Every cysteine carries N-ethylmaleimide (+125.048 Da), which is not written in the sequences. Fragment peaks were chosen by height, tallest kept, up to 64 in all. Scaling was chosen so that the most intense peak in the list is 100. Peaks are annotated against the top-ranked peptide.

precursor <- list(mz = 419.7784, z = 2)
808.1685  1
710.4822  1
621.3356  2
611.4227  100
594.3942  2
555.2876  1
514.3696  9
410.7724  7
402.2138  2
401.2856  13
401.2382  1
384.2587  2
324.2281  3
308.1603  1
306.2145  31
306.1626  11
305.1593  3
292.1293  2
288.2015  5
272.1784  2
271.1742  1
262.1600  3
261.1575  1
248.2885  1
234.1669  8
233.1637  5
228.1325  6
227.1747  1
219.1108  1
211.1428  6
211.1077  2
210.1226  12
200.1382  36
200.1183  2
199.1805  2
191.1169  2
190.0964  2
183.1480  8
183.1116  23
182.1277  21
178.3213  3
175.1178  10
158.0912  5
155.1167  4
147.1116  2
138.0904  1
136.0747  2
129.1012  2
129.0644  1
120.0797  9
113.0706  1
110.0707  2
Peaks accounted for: 158.0912 y1-NH3, 175.1178 y1, 183.1480 int PL-CO, 199.1805 int LL-CO, 200.1382 a2, 210.1226 b2-H2O, 211.1077 b2-NH3, 211.1428 int PL, 227.1747 int LL, 228.1325 b2, 271.1742 y2-NH3, 288.2015 y2, 306.2145 y5 2+, 308.1603 b3-NH3, 324.2281 int PLL, 384.2587 y3-NH3, 401.2856 y3, 410.7724 parent-H2O 2+, 514.3696 y4, 594.3942 y5-NH3, 611.4227 y5, 710.4822 y6
ID: QVPLLLR
Confidence in the match: high
Modified residues: none | Theoretical neutral mass: 837.5436 Da | Share of listed intensity explained: 68% | Bond coverage: 6 of 6 | Measured neutral mass: 837.542 Da | Residues whose order the peaks leave open: none

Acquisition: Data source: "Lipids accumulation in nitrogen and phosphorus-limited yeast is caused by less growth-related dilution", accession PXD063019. The study's record names Yarrowia lipolytica and Rhodotorula toruloides. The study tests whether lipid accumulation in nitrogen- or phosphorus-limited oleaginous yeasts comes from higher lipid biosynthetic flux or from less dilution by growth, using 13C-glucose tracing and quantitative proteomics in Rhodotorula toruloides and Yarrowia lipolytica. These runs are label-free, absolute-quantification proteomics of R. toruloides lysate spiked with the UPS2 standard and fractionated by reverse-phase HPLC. Recorded for this sample: strain: IFO0880; material: cells; method: label-free data-dependent acquisition, Orbitrap Fusion Lumos. The proteins underwent trypsin digestion. The experiment used HCD for fragmentation.